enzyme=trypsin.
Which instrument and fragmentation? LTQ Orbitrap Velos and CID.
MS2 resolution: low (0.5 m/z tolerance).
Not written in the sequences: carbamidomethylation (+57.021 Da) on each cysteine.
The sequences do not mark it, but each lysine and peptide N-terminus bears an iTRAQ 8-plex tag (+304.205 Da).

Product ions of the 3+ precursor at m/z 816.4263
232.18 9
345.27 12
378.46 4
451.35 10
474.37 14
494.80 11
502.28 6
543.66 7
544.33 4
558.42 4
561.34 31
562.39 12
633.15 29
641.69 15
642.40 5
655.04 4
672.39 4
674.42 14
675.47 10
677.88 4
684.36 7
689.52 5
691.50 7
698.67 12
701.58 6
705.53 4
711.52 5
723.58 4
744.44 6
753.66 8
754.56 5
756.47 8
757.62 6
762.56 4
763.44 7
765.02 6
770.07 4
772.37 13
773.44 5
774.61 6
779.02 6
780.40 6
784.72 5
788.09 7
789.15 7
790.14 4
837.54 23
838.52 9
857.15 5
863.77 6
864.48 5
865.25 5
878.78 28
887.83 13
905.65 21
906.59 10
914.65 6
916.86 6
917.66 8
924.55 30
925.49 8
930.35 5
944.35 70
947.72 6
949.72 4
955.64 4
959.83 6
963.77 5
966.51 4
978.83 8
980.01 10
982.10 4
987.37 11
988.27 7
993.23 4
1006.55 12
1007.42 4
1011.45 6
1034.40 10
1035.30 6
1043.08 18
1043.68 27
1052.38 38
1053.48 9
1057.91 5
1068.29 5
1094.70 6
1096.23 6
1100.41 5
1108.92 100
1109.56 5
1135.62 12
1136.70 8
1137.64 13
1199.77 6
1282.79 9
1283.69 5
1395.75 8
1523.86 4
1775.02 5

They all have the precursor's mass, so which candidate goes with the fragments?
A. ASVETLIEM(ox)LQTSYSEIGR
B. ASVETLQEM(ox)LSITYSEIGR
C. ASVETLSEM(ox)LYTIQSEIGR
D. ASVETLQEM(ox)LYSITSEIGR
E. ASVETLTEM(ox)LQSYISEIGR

Select E (ASVETLTEM(ox)LQSYISEIGR).

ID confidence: 0.99
Explained peaks:
232.18,y2
345.27,y3
474.37,y4
561.34,y5
674.42,y6
837.54,y7
924.55,y8
772.37,y13^2+
993.23,y17^2+
691.50,b4
905.65,b6
1006.55,b7
1135.62,b8
1282.79,b9
641.69,b9^2+
1395.75,b10
698.67,b10^2+
1523.86,b11
762.56,b11^2+
887.83,b13^2+
944.35,b14^2+
987.37,b15^2+
1052.38,b16^2+
1108.92,b17^2+
633.15,b9-18^2+
689.52,b10-18^2+
753.66,b11-18^2+
1043.08,b16-18^2+
878.78,b13-18^2+ or y15^2+
838.52,y7 isotope
906.59,b6 isotope
925.49,y8 isotope
1007.42,b7 isotope
1136.70,b8 isotope
1283.69,b9 isotope